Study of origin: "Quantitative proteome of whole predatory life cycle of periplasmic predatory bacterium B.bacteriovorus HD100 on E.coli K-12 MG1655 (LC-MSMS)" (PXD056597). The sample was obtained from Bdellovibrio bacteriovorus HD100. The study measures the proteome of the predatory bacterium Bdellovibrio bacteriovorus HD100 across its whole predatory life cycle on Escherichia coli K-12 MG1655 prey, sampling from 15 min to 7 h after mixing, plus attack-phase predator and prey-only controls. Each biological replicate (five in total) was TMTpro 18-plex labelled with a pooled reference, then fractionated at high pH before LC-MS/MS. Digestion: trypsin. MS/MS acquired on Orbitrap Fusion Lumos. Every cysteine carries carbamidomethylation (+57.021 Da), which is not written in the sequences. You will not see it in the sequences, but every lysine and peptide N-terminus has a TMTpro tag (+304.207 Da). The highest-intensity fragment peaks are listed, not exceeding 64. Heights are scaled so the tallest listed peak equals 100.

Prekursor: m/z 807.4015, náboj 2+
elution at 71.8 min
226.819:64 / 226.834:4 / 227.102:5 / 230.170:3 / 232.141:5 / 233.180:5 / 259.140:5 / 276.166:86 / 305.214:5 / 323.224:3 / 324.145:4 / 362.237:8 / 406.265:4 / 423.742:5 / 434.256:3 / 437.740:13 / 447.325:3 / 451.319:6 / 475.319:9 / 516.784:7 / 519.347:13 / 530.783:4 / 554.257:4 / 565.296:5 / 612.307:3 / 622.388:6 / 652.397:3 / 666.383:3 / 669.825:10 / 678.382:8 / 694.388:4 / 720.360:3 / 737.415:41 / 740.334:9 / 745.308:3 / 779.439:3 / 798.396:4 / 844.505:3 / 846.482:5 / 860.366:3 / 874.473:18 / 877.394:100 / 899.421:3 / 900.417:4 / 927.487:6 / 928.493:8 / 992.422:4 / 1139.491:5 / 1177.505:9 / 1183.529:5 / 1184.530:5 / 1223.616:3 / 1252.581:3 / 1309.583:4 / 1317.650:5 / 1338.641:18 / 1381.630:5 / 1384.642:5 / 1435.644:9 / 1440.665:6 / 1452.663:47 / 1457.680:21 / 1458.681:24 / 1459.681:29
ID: GLFDHWYDTR
Est. probability: 99%
Not ruled out: none found
Monoisotopic mass: 1612.7959 Da; Error: -4.6 ppm; Backbone bonds with an ion: 8 of 9; Protein match: Alginate export domain-containing protein (Bd3348, Q6MI29); Position in protein: 155-164; Species: Bdellovibrio bacteriovorus; Stretches of unproven order: T9-R10
Peak identities: 276.166 = y2, 554.257 = y4, 740.334 = y5, 877.394 = y6, 992.422 = y7, 1139.491 = y8, 1252.581 = y9, 362.237 = b1, 475.319 = b2, 622.388 = b3, 737.415 = b4, 874.473 = b5, 437.740 = b5^2, 530.783 = b6^2, 1223.616 = b7, 612.307 = b7^2, 1338.641 = b8, 669.825 = b8^2, 259.140 = y2-NH3, 860.366 = y6-NH3, 447.325 = a2, 846.482 = a5, 798.396 = precursor-H2O^2, 324.145 = internal HW, 305.214 = tag ion